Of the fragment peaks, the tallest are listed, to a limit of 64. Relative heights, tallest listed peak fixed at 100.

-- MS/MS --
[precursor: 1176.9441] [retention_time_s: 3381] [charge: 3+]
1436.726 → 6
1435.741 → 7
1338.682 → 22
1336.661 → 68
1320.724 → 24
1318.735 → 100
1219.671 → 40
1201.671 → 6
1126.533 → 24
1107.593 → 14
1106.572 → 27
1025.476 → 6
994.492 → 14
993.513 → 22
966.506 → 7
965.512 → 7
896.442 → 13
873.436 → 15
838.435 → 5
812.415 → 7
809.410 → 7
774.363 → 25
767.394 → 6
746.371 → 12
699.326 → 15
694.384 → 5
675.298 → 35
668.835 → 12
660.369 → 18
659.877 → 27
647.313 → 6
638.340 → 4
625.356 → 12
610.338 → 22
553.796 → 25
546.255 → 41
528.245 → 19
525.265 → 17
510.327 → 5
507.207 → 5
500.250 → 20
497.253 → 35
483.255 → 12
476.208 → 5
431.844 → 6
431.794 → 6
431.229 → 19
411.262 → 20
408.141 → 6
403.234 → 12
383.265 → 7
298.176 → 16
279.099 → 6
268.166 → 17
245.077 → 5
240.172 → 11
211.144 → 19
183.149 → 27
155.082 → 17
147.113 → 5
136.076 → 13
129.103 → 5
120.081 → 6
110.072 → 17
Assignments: y1 +K at 147.113; y4 +NTY at 525.265; y5 +I at 638.340; y6 +E at 767.394; y7 +E at 896.442; y8 +E at 1025.476; y9 +T at 1126.533; y11 +PL at 1336.661; y11++ at 668.835; y12 +V at 1435.741; b13 at 1320.724; y1-H2O at 129.103; int(PGI) at 268.166; int(YDE) at 408.141; int(VPLT) at 411.262; int(PGIY) at 431.229; int(YDEV) at 507.207; int(PGIYD) at 546.255; int(PGIYDE) at 675.298; H immonium at 110.072; Y immonium at 136.076
Candidates:
#1 [+42.0106]-LGSLVDSSGHILVPGIYDEVVPLTEEEINTYK 0.90
Modified residues: acetylation on the N-terminus
Formula: C159H250N36O54
Calculated mass: 3527.7923 Da
Explained intensity: 34%
Backbone bonds with an ion: 10 of 31
From protein: Beta-Ala-His dipeptidase (CNDP1, Q96KN2)
Protein positions: 280-311
Taxon: Homo sapiens
Neutral mass: 3527.810 Da

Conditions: Sample species: Homo sapiens. Ion dissociation was performed by HCD.